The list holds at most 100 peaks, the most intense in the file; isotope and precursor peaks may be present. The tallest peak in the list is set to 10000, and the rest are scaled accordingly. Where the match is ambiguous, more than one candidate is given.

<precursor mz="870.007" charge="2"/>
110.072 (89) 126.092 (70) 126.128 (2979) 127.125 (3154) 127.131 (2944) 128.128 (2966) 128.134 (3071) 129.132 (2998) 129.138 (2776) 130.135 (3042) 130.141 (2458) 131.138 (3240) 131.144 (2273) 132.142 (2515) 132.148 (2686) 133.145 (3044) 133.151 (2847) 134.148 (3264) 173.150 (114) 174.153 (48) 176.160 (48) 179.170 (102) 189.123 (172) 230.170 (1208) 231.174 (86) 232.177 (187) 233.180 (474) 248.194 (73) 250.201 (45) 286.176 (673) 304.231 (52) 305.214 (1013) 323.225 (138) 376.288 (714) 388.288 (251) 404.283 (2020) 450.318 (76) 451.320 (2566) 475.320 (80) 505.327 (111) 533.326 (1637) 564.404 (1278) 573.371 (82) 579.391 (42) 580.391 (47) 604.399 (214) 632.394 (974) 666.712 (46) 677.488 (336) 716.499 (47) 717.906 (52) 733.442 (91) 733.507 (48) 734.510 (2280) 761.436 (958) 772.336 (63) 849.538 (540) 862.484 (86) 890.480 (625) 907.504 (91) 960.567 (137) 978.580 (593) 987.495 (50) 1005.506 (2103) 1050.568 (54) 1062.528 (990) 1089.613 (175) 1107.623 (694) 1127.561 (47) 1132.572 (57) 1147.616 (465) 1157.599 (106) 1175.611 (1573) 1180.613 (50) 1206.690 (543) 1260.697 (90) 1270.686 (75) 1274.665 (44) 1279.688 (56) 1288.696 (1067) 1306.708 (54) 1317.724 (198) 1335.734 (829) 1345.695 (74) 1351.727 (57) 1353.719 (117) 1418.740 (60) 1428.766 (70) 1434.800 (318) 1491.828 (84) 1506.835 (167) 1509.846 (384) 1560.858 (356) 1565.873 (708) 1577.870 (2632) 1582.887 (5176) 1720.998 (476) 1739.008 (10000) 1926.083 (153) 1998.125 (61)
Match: [TMTpro]-VEVEEDGLLK[TMTpro]
Probability: 99%
Chemical formula: C65[13C]14H133N13[15N]4O25; Intensity explained: 84%; Backbone bonds with an ion: 9 of 9; Protein match: DnaJ homolog subfamily B member 6 isoform X1 (DNAJB6, A0A9F2PLN2); Position in protein: 215-224; Residues the ladder does not order: none
Assignments: tag reporter at 126.128, tag reporter at 127.125, tag reporter at 127.131, tag reporter at 128.128, tag reporter at 128.134, tag reporter at 129.132, tag reporter at 129.138, tag reporter at 130.135, tag reporter at 130.141, tag reporter at 131.138, tag reporter at 131.144, tag reporter at 132.142, tag reporter at 132.148, tag reporter at 133.145, tag reporter at 133.151, tag reporter at 134.148, intact tag at 305.214, a1 at 376.288, b1 at 404.283, y1 at 451.320, a2 at 505.327, b2 at 533.326, y2 at 564.404, a3 at 604.399, b3 at 632.394, y3 at 677.488, y4-H2O at 716.499, a4 at 733.442, y4 at 734.510, b4 at 761.436, y5 at 849.538, a5 at 862.484, b5 at 890.480, y6-H2O at 960.567, y6 at 978.580, b6-H2O at 987.495, b6 at 1005.506, b7 at 1062.528, y7-H2O at 1089.613, y7 at 1107.623, a8 at 1147.616, b8-H2O at 1157.599, b8 at 1175.611, y8 at 1206.690, a9 at 1260.697, b9-H2O at 1270.686, b9 at 1288.696, y9-H2O at 1317.724, y9 at 1335.734, parent at 1739.008

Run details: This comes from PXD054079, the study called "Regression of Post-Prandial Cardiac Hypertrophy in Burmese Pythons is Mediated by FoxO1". The sample was sourced from Python bivittatus. The sample: material: heart ventricle tissue; mixed: pooled feeding timepoints (TMT multiplex). The sample was digested using trypsin. Mass spectrometer: Q Exactive HF-X. Charge deconvolution was applied to those fragments whose charge was readable.